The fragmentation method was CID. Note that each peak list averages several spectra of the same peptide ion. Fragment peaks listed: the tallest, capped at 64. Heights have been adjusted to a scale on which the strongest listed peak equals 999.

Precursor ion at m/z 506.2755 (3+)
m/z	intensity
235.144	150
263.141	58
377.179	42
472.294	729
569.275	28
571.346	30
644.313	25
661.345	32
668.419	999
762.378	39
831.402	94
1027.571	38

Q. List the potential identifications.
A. VYNLGNTSPVPVTR
Reliability: 99%

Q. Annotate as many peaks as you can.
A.
235.144  a2
263.141  b2
377.179  b3
472.294  y4
571.346  y5
644.313  b6-NH3
661.345  b6
668.419  y6
762.378  b7
831.402  b8-H2O
1027.571  y10

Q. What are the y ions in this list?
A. y4, y5, y6 and y10.

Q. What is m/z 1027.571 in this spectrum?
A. The annotation at m/z 1027.571 is y10, which stands for the last 10 residues (GNTSPVPVTR), charge 1+.

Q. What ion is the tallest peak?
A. The ion observed at m/z 668.419 is y6. It represents the last 6 residues (PVPVTR), charge 1+.

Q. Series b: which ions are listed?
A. b2, b3, b6 and b7.